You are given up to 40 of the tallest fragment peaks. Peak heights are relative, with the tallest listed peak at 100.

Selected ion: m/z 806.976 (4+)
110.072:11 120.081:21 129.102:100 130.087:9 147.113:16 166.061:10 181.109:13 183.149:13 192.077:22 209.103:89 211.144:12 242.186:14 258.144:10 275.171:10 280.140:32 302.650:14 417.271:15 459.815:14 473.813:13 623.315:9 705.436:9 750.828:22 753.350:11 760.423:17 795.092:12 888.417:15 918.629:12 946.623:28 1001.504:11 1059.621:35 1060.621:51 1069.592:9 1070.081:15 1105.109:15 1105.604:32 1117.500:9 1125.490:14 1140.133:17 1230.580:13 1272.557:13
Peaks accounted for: y1 +K = 147.113; y22^2 = 1140.133; y22^3 = 760.423; b2 +LK = 242.186; b8^2 = 417.271; b9 +I = 946.623; b9^2 = 473.813; b21^2 = 1060.621; y1-H2O = 129.102; y1-NH3 = 130.087; a9 = 918.629; imm. H = 110.072; imm. F = 120.081
Putative peptide: LKAGRPIPIPGAGNQITQLGHVKDLATAFIK, probability 60%; alternatively other, probability 40%
Neutral mass: 3223.875 Da

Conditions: Sample origin: Brachypodium distachyon. Sample details: material: leaf; health: healthy; extract: co-immunoprecipitation eluate, in-gel trypsin digest. Protease: trypsin. For these measurements the instrument was Q Exactive HF and fragmentation was done by HCD.